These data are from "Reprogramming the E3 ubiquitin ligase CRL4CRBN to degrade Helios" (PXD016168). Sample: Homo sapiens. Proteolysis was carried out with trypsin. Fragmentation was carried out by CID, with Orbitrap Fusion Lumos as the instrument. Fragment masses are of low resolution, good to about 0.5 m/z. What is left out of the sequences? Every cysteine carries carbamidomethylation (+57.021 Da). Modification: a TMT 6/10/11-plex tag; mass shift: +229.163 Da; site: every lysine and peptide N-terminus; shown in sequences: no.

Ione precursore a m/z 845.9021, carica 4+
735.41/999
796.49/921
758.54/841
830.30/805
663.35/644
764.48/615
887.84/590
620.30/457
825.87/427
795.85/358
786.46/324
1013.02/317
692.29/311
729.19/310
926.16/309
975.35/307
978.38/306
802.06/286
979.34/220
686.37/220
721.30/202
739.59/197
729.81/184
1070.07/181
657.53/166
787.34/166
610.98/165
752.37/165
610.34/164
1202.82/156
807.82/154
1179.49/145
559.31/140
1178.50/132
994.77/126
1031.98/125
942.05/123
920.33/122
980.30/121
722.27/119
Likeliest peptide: LTDTSKDEENHEESESLQEDM[+15.9949]LGNR
Assignment confidence: almost certain
Molecular formula: C131[13C]8H224N36[15N]2O57S; Precursor mass error: +1.9 ppm; From protein: Cell division cycle and apoptosis regulator protein 1 (CCAR1, Q8IX12); Protein's organism: Homo sapiens
Peaks accounted for: 559.31 -> b3; 610.34 -> b7^2; 620.30 -> b12^3; 663.35 -> b13^3; 692.29 -> b14^3; 721.30 -> y6; 722.27 -> y6 M+1; 735.41 -> b15^3; 739.59 -> b9^2; 796.49 -> b10^2; 802.06 -> b17^3; 926.16 -> b20^3; 978.38 -> y8; 979.34 -> y8 M+1; 1178.50 -> y10